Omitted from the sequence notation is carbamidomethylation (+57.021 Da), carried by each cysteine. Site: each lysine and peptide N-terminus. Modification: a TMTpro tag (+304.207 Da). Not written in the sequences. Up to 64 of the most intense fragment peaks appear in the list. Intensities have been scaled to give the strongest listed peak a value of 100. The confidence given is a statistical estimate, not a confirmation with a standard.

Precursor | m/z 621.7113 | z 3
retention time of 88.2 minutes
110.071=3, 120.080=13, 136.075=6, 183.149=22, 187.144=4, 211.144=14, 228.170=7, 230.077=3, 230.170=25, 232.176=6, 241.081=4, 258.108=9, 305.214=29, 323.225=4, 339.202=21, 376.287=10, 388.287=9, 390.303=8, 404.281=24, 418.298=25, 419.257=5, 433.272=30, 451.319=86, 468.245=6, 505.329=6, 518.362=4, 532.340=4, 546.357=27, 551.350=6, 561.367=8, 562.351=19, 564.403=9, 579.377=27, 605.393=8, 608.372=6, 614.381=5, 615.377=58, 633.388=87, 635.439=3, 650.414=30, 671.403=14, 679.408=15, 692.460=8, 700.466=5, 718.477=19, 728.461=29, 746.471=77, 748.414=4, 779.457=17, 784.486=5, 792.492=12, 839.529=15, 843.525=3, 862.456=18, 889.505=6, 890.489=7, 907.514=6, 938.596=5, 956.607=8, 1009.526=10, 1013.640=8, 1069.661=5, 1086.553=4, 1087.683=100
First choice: QLSLPLQEAQK
How sure: confident, 99%
Modified residues: only the fixed ones; Chemical formula: C71[13C]14H145N17[15N]4O24; Calculated mass: 1862.1122 Da; Precursor mass error: -0.1 ppm; Share of listed intensity explained: 61%; Backbone bonds with an ion: 10 of 10; Source protein: AP-2 complex subunit alpha-1 (Ap2a1, P17426); Organism: Mus musculus; Neutral mass: 1862.112 Da
Fragment assignments:
110.071=3 ?, 120.080=13 ?, 136.075=6 ?, 183.149=22 LP-CO internal, 187.144=4 ?, 211.144=14 LP internal, 228.170=7 ?, 230.077=3 ?, 230.170=25 ?, 232.176=6 ?, 241.081=4 ?, 258.108=9 QE internal, 305.214=29 tag ion, 323.225=4 ?, 339.202=21 PLQ internal, 376.287=10 ?, 388.287=9 ?, 390.303=8 ?, 404.281=24 ?, 418.298=25 ?, 419.257=5 ?, 433.272=30 b(1), 451.319=86 y(1), 468.245=6 PLQE internal, 505.329=6 ?, 518.362=4 a(2), 532.340=4 ?, 546.357=27 b(2), 551.350=6 ?, 561.367=8 y(2)-H2O, 562.351=19 y(2)-NH3, 564.403=9 ?, 579.377=27 y(2), 605.393=8 a(3), 608.372=6 ?, 614.381=5 ?, 615.377=58 b(3)-H2O, 633.388=87 b(3), 635.439=3 ?, 650.414=30 y(3), 671.403=14 ?, 679.408=15 ?, 692.460=8 ?, 700.466=5 ?, 718.477=19 a(4), 728.461=29 b(4)-H2O, 746.471=77 b(4), 748.414=4 ?, 779.457=17 y(4), 784.486=5 ?, 792.492=12 ?, 839.529=15 ?, 843.525=3 b(5), 862.456=18 ?, 889.505=6 y(5)-H2O, 890.489=7 y(5)-NH3, 907.514=6 y(5), 938.596=5 b(6)-H2O, 956.607=8 b(6), 1009.526=10 ?, 1013.640=8 ?, 1069.661=5 ?, 1086.553=4 ?, 1087.683=100 ?

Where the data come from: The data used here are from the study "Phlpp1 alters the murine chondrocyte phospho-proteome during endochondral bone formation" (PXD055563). The sample is from Mus musculus. Sample details: material: chondrocytes; extract: total protein (unenriched); fraction: 12. Proteins were proteolysed with trypsin. The data come from Orbitrap Fusion Lumos.